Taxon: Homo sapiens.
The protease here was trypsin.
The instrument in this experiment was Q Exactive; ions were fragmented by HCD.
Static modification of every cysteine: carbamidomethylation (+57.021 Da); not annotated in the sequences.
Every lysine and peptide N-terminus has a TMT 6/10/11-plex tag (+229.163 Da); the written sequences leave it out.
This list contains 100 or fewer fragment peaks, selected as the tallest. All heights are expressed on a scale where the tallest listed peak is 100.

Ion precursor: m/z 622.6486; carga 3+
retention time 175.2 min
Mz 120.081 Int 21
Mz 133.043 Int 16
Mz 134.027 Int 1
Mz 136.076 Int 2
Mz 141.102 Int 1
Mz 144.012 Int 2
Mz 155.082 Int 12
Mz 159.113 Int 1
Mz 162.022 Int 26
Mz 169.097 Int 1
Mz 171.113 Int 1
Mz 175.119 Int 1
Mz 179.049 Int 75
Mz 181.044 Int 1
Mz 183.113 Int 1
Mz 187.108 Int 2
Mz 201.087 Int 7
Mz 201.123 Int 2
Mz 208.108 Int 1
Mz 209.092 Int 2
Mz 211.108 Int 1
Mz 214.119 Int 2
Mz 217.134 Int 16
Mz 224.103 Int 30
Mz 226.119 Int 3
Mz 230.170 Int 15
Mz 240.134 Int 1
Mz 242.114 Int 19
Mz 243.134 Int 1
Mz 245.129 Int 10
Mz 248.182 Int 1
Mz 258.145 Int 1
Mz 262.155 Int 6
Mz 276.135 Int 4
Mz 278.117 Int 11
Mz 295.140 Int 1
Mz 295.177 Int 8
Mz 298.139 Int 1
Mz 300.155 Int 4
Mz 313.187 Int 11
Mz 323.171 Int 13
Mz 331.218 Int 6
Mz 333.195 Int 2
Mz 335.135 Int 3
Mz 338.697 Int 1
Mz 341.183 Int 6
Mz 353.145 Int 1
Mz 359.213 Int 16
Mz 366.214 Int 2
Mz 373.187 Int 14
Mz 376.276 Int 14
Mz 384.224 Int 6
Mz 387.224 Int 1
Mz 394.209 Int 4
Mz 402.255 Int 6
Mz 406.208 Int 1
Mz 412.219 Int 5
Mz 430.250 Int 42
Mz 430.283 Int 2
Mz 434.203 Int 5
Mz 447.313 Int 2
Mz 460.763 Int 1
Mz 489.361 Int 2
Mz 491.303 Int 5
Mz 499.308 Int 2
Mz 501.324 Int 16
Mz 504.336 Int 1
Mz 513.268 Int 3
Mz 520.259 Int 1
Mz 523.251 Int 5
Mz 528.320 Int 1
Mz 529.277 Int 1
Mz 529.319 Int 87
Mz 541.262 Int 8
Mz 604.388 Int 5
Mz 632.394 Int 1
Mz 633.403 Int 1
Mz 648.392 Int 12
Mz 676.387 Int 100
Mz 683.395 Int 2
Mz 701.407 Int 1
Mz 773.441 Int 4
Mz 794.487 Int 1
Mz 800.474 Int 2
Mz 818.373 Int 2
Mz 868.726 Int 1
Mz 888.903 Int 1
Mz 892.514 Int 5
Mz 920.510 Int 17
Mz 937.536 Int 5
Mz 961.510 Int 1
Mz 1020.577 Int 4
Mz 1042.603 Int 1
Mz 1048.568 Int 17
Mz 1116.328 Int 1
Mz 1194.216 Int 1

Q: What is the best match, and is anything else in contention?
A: EAVFPFQPGSVAEVC (0.99)

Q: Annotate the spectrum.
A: 120.081 = immonium F; 133.043 = immonium C(cam); 155.082 = int PG; 159.113 = int SV-28; 169.097 = int SV-18; 171.113 = int AV; 179.049 = y1; 187.108 = int SV; 201.087 = int AE; 217.134 = int FP-28; 224.103 = int PGS-18; 226.119 = int QP; 230.170 = cleaved tag; 240.134 = int SVA-18; 242.114 = int PGS; 245.129 = int FP; 258.145 = int SVA; 276.135 = int FQ; 278.117 = y2; 300.155 = int VAE; 331.218 = a1; 341.183 = int PGSV; 359.213 = b1; 373.187 = int PFQ; 402.255 = a2; 412.219 = int PGSVA; 430.250 = b2; 501.324 = a3; 520.259 = int FPFQ; 529.319 = b3; 541.262 = int PGSVAE; 648.392 = a4; 676.387 = b4; 773.441 = b5; 818.373 = y8; 892.514 = a6; 920.510 = b6; 1020.577 = a7; 1048.568 = b7

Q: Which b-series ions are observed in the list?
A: b1, b2, b3, b4, b5, b6 and b7.

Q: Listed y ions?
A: y1, y2 and y8.

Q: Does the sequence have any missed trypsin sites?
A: Count: 0.

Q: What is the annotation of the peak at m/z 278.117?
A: The identity of the m/z 278.117 peak is y2: the last 2 residues (VC), charge 1+.